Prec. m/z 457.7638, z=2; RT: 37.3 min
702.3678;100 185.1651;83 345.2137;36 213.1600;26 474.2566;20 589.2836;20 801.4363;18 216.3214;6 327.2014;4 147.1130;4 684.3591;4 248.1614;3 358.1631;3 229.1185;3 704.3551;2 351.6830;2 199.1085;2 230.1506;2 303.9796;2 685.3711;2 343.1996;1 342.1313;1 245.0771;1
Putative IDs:
1) LVIDEPTK (prob. 0.99)
Calculated mass: 913.5120 Da; Bonds covered: 7 of 7; Protein: Hepatoma-derived growth factor (HDGF, Q9XSK7); Residues whose order the peaks leave open: none
Matched peaks: {"147.1130": "y1", "185.1651": "a2", "199.1085": "PT internal", "213.1600": "b2", "229.1185": "y4-NH3++", "230.1506": "y2-H2O", "245.0771": "DE internal", "248.1614": "y2", "327.2014": "y3-H2O", "342.1313": "DEP internal", "345.2137": "y3", "358.1631": "IDE internal", "474.2566": "y4", "589.2836": "y5", "684.3591": "y6-H2O", "702.3678": "y6", "801.4363": "y7"}

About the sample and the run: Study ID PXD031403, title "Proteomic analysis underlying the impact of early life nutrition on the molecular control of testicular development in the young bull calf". The sample is from Bos taurus. Recorded for this sample: material: testes parenchyma. Protease: trypsin. Spectra from Q Exactive, fragmentation method HCD.